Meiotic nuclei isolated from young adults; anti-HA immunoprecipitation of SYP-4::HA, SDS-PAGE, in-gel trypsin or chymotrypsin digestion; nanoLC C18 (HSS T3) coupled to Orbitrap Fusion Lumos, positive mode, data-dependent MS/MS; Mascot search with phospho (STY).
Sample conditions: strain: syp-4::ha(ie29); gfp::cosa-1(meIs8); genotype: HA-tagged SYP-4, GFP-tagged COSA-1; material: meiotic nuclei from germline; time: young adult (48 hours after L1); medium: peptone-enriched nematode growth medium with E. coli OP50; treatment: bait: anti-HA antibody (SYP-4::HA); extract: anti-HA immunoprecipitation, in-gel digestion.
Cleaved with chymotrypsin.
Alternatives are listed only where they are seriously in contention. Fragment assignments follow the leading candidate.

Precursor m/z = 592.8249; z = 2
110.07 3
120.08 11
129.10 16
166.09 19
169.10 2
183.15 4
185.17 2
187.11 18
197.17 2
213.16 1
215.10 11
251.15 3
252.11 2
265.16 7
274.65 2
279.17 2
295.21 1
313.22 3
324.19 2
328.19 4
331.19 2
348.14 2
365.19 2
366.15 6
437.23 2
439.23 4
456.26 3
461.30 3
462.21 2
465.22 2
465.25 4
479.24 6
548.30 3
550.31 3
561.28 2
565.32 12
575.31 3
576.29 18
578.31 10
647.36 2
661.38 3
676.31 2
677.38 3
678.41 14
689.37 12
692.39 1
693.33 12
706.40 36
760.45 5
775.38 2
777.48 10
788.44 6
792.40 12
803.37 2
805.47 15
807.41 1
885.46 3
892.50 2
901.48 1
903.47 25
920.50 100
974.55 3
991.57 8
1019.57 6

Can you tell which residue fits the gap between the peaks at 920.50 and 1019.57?
The gap equals 99.07 and corresponds to valine (V), which has a residue mass of 99.07.

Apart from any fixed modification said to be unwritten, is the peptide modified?
Nope.

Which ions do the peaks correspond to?
110.07 Imm-H, 120.08 Imm-F, 166.09 y1, 185.17 internal LV-CO, 187.11 internal VD-CO, 213.16 internal LV, 215.10 internal VD, 251.15 internal HL, 252.11 internal NH, 265.16 y2, 328.19 internal LVD, 365.19 internal NHL, 366.15 internal NNH, 439.23 b4-NH3, 456.26 b4, 465.22 internal VNNH, 465.25 internal HLVD, 479.24 internal NNHL, 575.31 b5-H2O, 576.29 b5-NH3, 678.41 a6, 689.37 b6-NH3, 706.40 b6, 777.48 a7, 788.44 b7-NH3, 805.47 b7, 892.50 a8, 903.47 b8-NH3, 920.50 b8, 991.57 a9, 1019.57 b9

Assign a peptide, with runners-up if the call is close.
{"KVNNHLVDVF": 0.99}